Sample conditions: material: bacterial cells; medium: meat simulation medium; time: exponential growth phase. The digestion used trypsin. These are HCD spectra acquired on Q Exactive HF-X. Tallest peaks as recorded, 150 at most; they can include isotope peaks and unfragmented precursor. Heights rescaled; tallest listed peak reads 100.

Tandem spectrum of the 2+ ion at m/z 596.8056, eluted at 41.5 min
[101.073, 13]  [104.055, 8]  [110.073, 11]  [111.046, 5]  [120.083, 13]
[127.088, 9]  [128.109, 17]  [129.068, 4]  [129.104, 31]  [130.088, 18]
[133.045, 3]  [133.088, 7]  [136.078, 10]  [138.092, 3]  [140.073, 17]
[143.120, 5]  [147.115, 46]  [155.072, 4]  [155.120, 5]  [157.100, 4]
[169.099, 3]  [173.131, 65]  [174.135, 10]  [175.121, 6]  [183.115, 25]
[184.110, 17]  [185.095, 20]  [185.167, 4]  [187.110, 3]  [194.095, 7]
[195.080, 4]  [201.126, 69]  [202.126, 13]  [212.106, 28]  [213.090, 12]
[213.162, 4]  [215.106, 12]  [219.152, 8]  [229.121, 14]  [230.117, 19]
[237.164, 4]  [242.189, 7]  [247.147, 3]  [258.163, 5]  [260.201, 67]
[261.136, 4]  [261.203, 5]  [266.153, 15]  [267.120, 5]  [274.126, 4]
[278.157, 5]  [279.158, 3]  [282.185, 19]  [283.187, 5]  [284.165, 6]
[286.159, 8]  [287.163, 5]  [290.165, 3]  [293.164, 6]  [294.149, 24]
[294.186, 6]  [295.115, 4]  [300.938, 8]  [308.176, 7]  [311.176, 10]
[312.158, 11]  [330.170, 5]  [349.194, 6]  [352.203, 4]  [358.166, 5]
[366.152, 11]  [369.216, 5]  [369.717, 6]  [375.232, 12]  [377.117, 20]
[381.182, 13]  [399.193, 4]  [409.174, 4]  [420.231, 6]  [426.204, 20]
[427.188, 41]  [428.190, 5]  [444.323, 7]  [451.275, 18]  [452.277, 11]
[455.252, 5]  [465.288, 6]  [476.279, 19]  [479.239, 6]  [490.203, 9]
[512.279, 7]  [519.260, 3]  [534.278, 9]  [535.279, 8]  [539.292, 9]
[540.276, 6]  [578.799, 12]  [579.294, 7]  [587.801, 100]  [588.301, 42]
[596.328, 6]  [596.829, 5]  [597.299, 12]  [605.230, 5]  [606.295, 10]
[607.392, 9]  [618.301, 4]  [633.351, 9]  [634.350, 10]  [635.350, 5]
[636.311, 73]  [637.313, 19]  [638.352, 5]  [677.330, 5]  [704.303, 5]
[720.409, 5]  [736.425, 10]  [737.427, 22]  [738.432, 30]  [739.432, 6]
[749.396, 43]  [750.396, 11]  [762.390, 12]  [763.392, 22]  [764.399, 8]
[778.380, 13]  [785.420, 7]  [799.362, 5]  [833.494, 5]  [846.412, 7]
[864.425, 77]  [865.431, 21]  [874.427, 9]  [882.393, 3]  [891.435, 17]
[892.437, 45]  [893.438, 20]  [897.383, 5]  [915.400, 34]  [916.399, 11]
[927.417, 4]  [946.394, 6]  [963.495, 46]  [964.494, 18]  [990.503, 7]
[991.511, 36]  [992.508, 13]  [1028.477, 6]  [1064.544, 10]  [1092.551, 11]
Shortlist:
  QTVDIC[Carbamidomethyl]TDLK: confident, 99%
Modifications: carbamidomethylation on C6 | Molecular formula: C49H85N13O19S | Precursor mass error: +13.5 ppm | Matched intensity: 47% | Cleavages seen: 9 of 9 | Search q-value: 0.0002 | Protein: Glycerol kinase (glpK, A0A1D2L4W1) | Residues: 107-116 | Species: Brochothrix thermosphacta | Residues the ladder does not order: none
Identified fragments:
m/z 147.12: y1
m/z 260.20: y2
m/z 375.23: y3
m/z 476.28: y4
m/z 636.31: y5
m/z 749.40: y6
m/z 864.43: y7
m/z 963.50: y8
m/z 1064.54: y9
m/z 230.12: b2
m/z 129.10: y1-H2O
m/z 130.09: y1-NH3
m/z 242.19: y2-H2O
m/z 618.30: y5-H2O
m/z 846.41: y7-H2O
m/z 212.11: b2-H2O
m/z 213.09: b2-NH3
m/z 311.18: b3-H2O
m/z 312.16: b3-NH3
m/z 426.20: b4-H2O
m/z 427.19: b4-NH3
m/z 539.29: b5-H2O
m/z 540.28: b5-NH3
m/z 915.40: b8-H2O
m/z 1028.48: b9-H2O
m/z 101.07: a1
m/z 587.80: p-H2O^2+
m/z 187.11: internal VD-CO
m/z 215.11: internal VD
m/z 229.12: internal DI
m/z 274.13: internal IC[Carbamidomethyl]
m/z 330.17: internal TDL
m/z 377.12: internal C[Carbamidomethyl]TD
m/z 490.20: internal DIC[Carbamidomethyl]T
m/z 133.05: Imm-C(cam)
m/z 261.20: y2 iso1
m/z 428.19: b4-NH3 iso1
m/z 588.30: p-H2O^2+ iso1
m/z 637.31: y5 iso1
m/z 750.40: y6 iso1
m/z 865.43: y7 iso1
m/z 916.40: b8-H2O iso1
m/z 964.49: y8 iso1
Probable second peptide in the scan: VTVEEVNAAMK, charge 2, m/z 595.82; its peaks: b2 201.13, y2 278.16, y3 349.19, y4 420.23, y5 534.28, y6 633.35, y7 762.39, y8 891.44, y9 990.50